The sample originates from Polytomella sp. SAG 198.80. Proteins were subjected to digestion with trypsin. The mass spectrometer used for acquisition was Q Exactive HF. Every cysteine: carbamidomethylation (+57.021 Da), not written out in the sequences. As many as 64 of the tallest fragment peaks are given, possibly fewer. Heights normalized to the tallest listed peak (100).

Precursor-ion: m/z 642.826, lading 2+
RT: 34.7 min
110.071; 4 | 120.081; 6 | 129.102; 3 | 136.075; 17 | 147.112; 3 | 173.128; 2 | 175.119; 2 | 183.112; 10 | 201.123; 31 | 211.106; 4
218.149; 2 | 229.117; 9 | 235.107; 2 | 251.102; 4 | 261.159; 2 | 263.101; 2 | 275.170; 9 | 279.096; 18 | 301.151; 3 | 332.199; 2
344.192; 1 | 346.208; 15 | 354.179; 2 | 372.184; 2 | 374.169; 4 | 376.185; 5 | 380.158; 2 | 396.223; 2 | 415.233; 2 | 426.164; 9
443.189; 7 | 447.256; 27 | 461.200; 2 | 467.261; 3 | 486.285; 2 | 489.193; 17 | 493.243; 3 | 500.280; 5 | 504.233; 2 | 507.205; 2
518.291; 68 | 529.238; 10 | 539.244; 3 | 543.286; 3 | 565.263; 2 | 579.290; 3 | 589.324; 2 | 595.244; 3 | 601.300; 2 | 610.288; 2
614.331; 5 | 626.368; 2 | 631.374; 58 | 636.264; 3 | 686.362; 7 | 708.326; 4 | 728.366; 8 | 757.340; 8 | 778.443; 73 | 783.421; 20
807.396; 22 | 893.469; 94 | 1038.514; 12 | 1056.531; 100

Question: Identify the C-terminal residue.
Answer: Lysine, i.e. K.

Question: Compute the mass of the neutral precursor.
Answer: Take the m/z, subtract 1.00728, multiply what remains by 2, and you get 1283.637 Da.

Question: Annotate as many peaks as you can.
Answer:
ion	m/z
imm. F	120.081
y1-H2O	129.102
imm. Y	136.075
y1	147.112
a2	201.123
b2-H2O	211.106
y2	218.149
b2	229.117
internal-DF-CO	235.107
internal-YD-CO	251.102
internal-FL	261.159
internal-DF	263.101
y3	275.170
internal-YD	279.096
internal-ATAG	301.151
y4	346.208
b3-H2O	374.169
internal-DFL	376.185
internal-YDF	426.164
y5	447.256
b4-H2O	489.193
y6-H2O	500.280
b4	507.205
y6	518.291
internal-YDFL	539.244
y7	631.374
b5-H2O	636.264
y8	778.443
y9	893.469
y10-H2O	1038.514
y10	1056.531

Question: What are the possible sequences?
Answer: EVYDFLATAGAK
How sure: high, 99%

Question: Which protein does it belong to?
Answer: Aconitase/3-isopropylmalate dehydratase large subunit alpha/beta/alpha domain-containing protein (PPAR00522_LOCUS18567, A0A7S0YPD5, Polytomella parva), residues 162 to 173.